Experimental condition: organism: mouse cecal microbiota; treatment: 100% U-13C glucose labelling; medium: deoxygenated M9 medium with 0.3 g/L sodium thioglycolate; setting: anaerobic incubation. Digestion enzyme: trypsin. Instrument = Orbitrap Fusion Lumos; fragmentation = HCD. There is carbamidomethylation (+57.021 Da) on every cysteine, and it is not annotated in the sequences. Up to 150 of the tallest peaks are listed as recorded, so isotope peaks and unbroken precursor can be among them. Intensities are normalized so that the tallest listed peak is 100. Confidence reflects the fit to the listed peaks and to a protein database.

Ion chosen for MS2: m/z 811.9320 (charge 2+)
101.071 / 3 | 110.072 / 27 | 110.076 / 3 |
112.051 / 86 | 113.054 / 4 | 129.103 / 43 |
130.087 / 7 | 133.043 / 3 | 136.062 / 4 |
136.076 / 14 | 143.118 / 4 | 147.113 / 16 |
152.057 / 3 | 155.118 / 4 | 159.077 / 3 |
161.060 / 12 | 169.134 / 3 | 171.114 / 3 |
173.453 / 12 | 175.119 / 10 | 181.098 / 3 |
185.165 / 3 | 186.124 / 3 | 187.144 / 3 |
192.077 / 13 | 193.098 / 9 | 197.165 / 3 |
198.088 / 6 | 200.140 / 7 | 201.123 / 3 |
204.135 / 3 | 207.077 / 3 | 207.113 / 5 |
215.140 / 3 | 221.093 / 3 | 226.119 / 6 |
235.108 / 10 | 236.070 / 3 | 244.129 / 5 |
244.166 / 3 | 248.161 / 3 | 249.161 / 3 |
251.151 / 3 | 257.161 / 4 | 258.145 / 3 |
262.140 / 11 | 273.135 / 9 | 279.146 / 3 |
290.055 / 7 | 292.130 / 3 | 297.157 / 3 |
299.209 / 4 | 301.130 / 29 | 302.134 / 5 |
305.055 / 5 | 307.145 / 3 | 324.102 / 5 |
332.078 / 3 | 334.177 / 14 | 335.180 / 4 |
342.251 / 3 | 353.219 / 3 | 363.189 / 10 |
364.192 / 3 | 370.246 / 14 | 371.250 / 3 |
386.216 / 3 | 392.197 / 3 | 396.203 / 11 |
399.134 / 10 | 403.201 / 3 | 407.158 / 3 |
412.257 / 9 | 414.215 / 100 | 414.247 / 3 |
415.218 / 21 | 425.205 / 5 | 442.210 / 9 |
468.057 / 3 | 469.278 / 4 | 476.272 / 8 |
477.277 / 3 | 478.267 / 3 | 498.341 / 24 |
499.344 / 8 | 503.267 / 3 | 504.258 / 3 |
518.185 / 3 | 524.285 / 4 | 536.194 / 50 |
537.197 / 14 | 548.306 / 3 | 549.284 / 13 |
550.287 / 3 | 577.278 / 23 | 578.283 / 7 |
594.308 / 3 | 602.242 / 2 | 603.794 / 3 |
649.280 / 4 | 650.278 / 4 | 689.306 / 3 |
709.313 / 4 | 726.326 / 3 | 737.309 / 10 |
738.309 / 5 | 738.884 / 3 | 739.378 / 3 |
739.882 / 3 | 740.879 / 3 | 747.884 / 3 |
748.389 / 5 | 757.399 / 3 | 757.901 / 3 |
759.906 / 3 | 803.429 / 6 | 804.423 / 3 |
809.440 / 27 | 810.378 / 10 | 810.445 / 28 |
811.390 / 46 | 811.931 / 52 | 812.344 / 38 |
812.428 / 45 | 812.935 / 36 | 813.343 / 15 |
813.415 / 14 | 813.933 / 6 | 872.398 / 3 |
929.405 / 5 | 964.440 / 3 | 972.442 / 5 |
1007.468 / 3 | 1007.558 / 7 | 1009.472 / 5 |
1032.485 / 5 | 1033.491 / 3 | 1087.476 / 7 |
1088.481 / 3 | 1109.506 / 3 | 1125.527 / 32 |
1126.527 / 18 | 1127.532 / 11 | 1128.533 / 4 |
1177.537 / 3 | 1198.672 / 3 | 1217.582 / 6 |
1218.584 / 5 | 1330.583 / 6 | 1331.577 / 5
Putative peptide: KGLAKPVGSMTQYDK
How sure: 99%
PTMs: none; Elemental formula: C71H119N19O22S; Monoisotopic mass: 1621.8498 Da; Precursor mass error: -0.2 ppm; Bond coverage: 9 of 14; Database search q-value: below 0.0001
Ion assignments: 147.113 -> y1+; 262.140 -> y2+; 425.205 -> y3+; 929.405 -> y8+; 1125.527 -> y10+; 747.884 -> y14++; 186.124 -> b2+; 299.209 -> b3+; 370.246 -> b4+; 498.341 -> b5+; 1198.672 -> b12+; 738.884 -> b14++; 129.103 -> y1-H2O+; 130.087 -> y1-NH3+; 244.129 -> y2-H2O+; 353.219 -> b4-NH3+; 476.272 -> b10-H2O++; 342.251 -> a4+; 803.429 -> prec-NH3++; 811.931 -> prec++; 101.071 -> Q immonium; 136.076 -> Y immonium; 371.250 -> b4+ isotope; 499.344 -> b5+ isotope; 812.428 -> prec++ isotope; 812.935 -> prec++ 2nd isotope; 1126.527 -> y10+ isotope; 1127.532 -> y10+ 2nd isotope; 1128.533 -> y10+ 3rd isotope